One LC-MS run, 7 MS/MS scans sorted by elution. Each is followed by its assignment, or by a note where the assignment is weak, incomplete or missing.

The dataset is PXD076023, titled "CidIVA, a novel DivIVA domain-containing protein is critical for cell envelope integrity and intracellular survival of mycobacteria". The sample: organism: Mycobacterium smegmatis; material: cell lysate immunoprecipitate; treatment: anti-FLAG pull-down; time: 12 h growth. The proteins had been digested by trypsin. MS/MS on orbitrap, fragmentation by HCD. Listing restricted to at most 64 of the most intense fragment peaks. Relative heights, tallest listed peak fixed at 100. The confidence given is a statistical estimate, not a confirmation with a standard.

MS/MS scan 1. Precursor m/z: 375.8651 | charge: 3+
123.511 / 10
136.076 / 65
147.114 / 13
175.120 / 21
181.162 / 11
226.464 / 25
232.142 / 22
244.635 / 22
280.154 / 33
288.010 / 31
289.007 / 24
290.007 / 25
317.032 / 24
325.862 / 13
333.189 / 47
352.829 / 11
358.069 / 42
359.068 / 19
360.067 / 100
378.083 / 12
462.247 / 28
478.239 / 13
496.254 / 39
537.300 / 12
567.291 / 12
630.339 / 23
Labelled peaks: y1 175.120, y2 232.142, y3 333.189, y4 496.254, y5 567.291, b5 462.247, b6(2+) 280.154, b7 630.339, y4-H2O 478.239, immonium Y 136.076
Call: GPHVAPAYTGR
Conf.: 0.99
Matched intensity: 44%

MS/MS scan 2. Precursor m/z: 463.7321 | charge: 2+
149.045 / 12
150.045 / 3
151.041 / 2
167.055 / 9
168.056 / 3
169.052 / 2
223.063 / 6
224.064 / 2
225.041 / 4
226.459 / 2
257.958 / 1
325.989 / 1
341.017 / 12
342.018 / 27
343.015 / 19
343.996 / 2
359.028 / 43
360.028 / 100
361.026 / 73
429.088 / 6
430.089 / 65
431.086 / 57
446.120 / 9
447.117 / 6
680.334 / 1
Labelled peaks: b7 680.334
Call: SHLGDIGEV
Conf.: 0.60
Not ruled out: anything else [0.40]

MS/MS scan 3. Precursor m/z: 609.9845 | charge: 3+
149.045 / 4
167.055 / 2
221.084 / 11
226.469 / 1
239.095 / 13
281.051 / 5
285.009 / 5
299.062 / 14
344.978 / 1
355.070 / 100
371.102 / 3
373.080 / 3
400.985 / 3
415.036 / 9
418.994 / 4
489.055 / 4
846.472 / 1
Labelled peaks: -
Call: VAVQATTVQETDELPAR
Conf.: 0.60
Not ruled out: anything else [0.40]

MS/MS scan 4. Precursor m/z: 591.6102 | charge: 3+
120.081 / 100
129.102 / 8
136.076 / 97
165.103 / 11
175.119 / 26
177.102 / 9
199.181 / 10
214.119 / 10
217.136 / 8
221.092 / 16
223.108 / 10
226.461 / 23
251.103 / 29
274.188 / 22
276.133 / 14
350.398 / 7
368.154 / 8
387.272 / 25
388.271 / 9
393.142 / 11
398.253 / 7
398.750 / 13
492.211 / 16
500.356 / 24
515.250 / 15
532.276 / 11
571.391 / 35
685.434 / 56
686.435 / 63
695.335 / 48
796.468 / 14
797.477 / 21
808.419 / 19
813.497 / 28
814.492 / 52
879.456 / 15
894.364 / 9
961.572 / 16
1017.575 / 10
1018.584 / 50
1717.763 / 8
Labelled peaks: y4 532.276, y5 695.335, y6 808.419, y7 879.456, b3 393.142, b4 492.211, b8 894.364, y1-H2O 129.102, y4-NH3 515.250, a2 251.103, internal-AAA 214.119, immonium Y 136.076
Call: DYNVMEAAALYQQEK
Conf.: 0.90
Matched intensity: 29%

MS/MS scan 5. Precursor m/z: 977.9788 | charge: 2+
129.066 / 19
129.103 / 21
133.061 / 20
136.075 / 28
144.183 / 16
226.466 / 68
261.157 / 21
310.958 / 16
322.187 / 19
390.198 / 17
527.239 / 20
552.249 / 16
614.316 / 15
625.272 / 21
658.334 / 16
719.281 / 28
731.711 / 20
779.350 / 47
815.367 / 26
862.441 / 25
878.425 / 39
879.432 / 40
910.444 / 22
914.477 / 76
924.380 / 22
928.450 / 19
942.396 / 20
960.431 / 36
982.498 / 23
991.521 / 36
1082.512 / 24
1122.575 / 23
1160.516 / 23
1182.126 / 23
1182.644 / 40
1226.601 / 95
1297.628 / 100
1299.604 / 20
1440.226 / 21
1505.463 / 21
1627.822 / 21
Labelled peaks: y2 322.187, y7 910.444, y9 1082.512, y11 1226.601, y12 1297.628, y18(2+) 928.450, b7 658.334, b6-H2O 527.239
Call: VAGTDTIAGSTATMEQVFR
Conf.: 0.90
Matched intensity: 26%

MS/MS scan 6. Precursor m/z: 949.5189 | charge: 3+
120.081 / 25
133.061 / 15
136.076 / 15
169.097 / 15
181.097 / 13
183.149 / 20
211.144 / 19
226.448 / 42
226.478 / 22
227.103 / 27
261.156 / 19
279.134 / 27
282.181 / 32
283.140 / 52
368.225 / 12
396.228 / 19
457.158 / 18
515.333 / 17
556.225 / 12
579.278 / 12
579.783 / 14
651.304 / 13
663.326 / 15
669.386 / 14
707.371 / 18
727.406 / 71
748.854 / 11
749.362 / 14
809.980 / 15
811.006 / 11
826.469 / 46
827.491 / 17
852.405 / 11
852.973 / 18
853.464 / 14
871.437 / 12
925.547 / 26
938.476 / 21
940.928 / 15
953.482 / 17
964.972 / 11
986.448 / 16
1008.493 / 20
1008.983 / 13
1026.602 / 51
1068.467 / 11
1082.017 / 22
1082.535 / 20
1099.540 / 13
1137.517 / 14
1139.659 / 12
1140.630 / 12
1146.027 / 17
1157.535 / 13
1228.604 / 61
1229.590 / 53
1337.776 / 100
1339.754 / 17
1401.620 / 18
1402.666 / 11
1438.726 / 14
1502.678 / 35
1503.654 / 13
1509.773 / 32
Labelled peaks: y5 515.333, y7 727.406, y8 826.469, y9 925.547, y10 1026.602, y11 1139.659, y13 1337.776, y13(2+) 669.386, y16(2+) 809.980, b9 852.405, b10 953.482, b12(2+) 579.278, b13 1228.604, b14(2+) 663.326, b15 1438.726, b16 1509.773, b11-H2O 1082.535, internal-APL 282.181, immonium F 120.081, b12(2+) 13C 579.783
Call: VADHTGVTATFGAPLAPTLTVVPDALVGR
Conf.: 0.90
Matched intensity: 43%

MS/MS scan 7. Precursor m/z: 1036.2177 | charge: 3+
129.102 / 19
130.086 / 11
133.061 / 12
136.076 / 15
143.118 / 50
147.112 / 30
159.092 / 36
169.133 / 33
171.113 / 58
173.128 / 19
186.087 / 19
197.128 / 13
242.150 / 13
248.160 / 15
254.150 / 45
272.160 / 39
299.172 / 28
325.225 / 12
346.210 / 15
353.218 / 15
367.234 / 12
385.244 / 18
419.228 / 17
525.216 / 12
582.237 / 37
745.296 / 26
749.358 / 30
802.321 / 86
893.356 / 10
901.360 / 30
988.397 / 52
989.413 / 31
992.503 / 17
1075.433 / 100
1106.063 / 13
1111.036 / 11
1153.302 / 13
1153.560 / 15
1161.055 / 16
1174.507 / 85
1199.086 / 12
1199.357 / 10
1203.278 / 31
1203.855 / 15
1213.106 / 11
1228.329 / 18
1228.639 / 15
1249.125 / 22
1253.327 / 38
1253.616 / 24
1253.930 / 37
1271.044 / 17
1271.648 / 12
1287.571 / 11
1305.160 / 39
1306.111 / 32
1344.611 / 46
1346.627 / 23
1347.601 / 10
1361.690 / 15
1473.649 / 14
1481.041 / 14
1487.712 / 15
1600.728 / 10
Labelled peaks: y19(2+) 992.503, y21(2+) 1106.063, y26(2+) 1305.160, y27(2+) 1361.690, b2 171.113, b3 272.160, b4 385.244, b3-H2O 254.150, b4-H2O 367.234, a2 143.118
Call: IGTLLGGANVNILAAQLSQDASGDHATVMLR
Conf.: 0.60
Not ruled out: anything else [0.40]